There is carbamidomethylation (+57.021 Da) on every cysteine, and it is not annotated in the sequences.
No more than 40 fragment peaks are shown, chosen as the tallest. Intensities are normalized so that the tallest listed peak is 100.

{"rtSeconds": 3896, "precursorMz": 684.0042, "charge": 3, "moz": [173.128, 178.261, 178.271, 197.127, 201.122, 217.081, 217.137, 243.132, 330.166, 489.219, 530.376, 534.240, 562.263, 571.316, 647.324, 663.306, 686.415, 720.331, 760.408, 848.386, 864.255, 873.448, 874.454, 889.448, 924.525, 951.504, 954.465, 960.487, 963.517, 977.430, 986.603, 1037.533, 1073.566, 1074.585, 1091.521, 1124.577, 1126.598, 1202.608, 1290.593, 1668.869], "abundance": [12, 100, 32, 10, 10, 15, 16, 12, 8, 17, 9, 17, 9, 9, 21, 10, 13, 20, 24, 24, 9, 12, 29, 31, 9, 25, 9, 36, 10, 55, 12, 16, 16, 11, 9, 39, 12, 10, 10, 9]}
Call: RFEETGQELAELLEEEK
Confidence: 0.99
Modified residues: none
Cleavages seen: 10 of 16
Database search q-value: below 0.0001
Protein match: ADP-ribosylation factor-like protein 3 (ARL3, A0A2I3NGP0)
Precursor neutral mass: 2048.991 Da
Residues whose order the peaks leave open: R1-E4, E14-K17
Marked peaks: 489.219 -> b_8²⁺; 534.240 -> y_4; 562.263 -> b_4; 647.324 -> y_5; 663.306 -> b_5; 720.331 -> b_6; 760.408 -> y_6; 848.386 -> b_7; 889.448 -> y_7; 960.487 -> y_8; 977.430 -> b_8; 1073.566 -> y_9; 1202.608 -> y_10; 1290.593 -> b_11

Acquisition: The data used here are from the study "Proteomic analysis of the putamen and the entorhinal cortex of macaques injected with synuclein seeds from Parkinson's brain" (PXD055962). Protease for the digest: trypsin. The instrument was Orbitrap Fusion Lumos, and the fragmentation method was HCD.